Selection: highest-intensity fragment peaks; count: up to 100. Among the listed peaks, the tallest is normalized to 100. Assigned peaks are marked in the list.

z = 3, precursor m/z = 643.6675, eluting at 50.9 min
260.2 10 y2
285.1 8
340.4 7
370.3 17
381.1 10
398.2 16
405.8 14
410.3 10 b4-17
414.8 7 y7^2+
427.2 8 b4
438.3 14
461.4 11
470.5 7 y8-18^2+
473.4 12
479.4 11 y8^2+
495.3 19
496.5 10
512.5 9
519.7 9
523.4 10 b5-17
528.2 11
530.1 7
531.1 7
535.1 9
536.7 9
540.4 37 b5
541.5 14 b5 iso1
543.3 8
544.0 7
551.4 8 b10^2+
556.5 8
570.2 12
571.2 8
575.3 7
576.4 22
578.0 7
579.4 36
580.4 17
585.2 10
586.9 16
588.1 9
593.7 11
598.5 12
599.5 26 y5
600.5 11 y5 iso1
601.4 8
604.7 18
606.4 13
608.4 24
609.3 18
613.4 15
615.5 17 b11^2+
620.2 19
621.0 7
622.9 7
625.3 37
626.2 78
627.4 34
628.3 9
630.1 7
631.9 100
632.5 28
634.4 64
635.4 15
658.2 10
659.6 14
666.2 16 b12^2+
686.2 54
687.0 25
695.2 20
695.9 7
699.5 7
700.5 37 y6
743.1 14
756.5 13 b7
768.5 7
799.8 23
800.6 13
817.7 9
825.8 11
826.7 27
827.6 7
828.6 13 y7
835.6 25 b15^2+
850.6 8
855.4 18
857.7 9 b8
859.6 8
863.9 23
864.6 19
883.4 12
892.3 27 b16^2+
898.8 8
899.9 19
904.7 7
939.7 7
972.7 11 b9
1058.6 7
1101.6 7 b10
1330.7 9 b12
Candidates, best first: {"IAQNLSETDEQTPLQ(+0.98)IK": "tentative", "IAQNLSETDEQ(+0.98)TPLQIK": "tentative"}
The site of the modification is ambiguous.
Measured neutral mass: 1927.981 Da

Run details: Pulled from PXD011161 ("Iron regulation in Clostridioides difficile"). The biological material was derived from Clostridioides difficile 050-P50-2011. Conditions of this sample: material: cells (cytoplasmic proteome); genotype: wild type; treatment: high iron; dose: 15 µM iron; time: exponential growth phase; medium: Clostridium difficile minimal medium (CDMM). Digestion: trypsin. How were the spectra acquired? On LTQ Orbitrap Elite, using CID. Fragment tolerance: 0.5 m/z.